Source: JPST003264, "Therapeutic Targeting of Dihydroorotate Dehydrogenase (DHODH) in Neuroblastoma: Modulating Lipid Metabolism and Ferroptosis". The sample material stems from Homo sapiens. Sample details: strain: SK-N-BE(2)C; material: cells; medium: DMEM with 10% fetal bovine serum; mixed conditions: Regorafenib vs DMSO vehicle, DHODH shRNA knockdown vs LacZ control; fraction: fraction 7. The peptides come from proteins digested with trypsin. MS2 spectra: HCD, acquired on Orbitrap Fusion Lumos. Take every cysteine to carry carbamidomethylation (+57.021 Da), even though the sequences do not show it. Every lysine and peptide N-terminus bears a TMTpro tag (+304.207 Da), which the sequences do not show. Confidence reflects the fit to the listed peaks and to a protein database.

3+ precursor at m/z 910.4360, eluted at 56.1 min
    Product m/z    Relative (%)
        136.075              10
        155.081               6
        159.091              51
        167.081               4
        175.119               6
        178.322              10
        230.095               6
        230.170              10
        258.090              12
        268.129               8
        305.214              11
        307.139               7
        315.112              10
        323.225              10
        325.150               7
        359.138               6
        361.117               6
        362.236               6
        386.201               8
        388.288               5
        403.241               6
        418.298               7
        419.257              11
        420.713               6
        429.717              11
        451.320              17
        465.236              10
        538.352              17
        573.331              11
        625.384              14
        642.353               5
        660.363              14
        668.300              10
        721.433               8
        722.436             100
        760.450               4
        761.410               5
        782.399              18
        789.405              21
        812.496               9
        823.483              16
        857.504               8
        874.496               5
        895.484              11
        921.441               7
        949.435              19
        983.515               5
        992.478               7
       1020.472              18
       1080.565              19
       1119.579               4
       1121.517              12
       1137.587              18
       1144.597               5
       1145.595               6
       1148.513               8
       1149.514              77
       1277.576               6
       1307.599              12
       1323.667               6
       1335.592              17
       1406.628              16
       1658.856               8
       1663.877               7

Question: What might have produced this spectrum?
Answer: {"GGPGSECAEWAWGPCTPSSK": "99%"}

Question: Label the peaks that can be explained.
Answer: 155.081 (internal GP); 159.091 (Imm-W); 230.095 (internal PC-CO); 258.090 (internal PC); 305.214 (tag ion); 315.112 (internal GPC); 359.138 (internal PCT); 361.117 (internal ECA); 362.236 (b1); 403.241 (y5-H2O(2+)); 419.257 (b2); 451.320 (y1); 538.352 (y2); 573.331 (b4); 625.384 (y3); 642.353 (b5-H2O); 660.363 (b5); 722.436 (y4); 761.410 (a6); 789.405 (b6); 823.483 (y5); 921.441 (a7); 949.435 (b7); 983.515 (y6); 992.478 (a8); 1020.472 (b8); 1080.565 (y7); 1119.579 (y8-H2O); 1121.517 (a9); 1137.587 (y8); 1149.514 (b9); 1307.599 (a10); 1323.667 (y9); 1335.592 (b10); 1406.628 (b11)

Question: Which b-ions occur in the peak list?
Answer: b1, b2, b4, b5, b6, b7, b8, b9, b10 and b11.

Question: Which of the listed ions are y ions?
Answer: y1, y2, y3, y4, y5, y6, y7, y8 and y9.

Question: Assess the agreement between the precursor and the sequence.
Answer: Theoretical m/z 910.4363; mass error -0.3 ppm.

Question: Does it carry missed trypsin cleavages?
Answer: None were missed.